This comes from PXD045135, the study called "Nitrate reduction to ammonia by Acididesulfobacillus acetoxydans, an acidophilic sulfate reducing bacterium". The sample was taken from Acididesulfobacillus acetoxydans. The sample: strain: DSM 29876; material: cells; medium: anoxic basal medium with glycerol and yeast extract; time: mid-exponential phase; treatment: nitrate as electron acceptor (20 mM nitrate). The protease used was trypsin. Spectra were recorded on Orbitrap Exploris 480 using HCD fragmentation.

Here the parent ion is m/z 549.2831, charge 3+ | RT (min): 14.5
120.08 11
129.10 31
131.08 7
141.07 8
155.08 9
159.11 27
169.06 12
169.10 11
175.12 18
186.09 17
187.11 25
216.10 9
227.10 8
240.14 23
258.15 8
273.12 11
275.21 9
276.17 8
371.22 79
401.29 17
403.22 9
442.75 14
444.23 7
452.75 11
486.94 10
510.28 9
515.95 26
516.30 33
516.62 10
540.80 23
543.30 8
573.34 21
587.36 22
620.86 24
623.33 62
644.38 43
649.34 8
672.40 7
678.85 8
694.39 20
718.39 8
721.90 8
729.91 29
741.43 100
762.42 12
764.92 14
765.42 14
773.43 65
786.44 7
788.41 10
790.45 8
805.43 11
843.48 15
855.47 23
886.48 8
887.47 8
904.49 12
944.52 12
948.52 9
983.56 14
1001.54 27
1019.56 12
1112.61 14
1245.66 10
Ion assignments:
m/z 275.21: y2
m/z 649.34: y5
m/z 762.42: y6
m/z 948.52: y8
m/z 1019.56: y9
m/z 1245.66: y11
m/z 623.33: y11^2
m/z 186.09: b2
m/z 273.12: b3
m/z 129.10: y1-18
m/z 187.11: y3-17^2
m/z 843.48: y7-18
m/z 1001.54: y9-18
m/z 678.85: y12-17^2
m/z 169.06: b2-17
Leading candidate: ANSQPEASVLQMDKK
Reliability: confident, 99%
Elemental formula: C68H116N20O25S
Precursor mass error: +8.1 ppm
Cleavages seen: 8 of 14
Order not shown by the fragments: A1-N2, P5-E6, S8-V9, Q11-D13
Further peaks fit a co-eluting peptide: VSAFKEKNPGADIIR, 3+, precursor 548.98. Ions: y1 175.12, b3 258.15, y3 401.29, y5 587.36, y6 644.38, y7 741.43, b7 790.45, y8 855.47, b8 904.49, y9 983.56, y10 1112.61